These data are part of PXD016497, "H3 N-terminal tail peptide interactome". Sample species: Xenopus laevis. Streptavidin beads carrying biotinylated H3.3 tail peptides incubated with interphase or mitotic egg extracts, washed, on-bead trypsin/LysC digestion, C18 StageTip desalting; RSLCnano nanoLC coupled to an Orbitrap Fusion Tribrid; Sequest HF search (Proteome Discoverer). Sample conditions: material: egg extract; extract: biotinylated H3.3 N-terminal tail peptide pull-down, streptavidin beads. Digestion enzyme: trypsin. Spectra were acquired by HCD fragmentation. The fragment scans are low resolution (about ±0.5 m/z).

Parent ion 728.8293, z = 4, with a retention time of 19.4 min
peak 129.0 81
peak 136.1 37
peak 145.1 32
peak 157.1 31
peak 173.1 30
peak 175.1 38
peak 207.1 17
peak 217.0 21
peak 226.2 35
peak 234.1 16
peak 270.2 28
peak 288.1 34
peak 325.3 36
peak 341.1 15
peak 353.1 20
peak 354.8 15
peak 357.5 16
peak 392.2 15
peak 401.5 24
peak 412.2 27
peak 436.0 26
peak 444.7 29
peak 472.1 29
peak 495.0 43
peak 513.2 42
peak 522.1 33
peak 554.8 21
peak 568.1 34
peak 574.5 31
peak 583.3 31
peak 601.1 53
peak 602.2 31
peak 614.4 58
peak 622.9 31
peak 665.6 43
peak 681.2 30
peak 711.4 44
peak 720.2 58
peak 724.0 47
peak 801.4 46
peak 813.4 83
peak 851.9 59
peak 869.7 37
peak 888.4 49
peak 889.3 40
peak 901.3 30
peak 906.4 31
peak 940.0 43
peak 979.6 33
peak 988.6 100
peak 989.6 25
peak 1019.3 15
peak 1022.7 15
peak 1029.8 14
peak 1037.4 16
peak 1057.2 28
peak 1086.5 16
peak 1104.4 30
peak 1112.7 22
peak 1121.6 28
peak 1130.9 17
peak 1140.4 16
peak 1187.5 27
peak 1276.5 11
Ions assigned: {"y2+ +SK": 234.1, "y4+ +TH": 472.1, "y5+ +E": 601.1, "y7+ +SI": 801.4, "y8+ +S": 888.4, "y8++": 444.7, "y10+ +SE": 1104.4, "y12+ +TA": 1276.5, "b2+ +AT": 173.1, "b3+ +D": 288.1, "b5+ +AY": 522.1, "y1-H2O+": 129.0, "y2-NH3+": 217.0, "y3-H2O+": 353.1, "y10-H2O+": 1086.5, "b4-H2O+": 341.1, "a2+": 145.1, "y22-NH3++ or y22-H2O++": 1187.5, "imm(Y)": 136.1}
Shortlist:
#1 ATDAYNPHIGHTNEDTASESSIETHSK: near certain, 99%
Calculated mass: 2911.2856 Da | Cleavages seen: 10 of 26 | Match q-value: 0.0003 | Neutral mass: 2911.288 Da | Order taken from the database: A1-T2, A4-Y5, N6-D15, T16-A17, S18-E19, S21-I22, T24-H25, S26-K27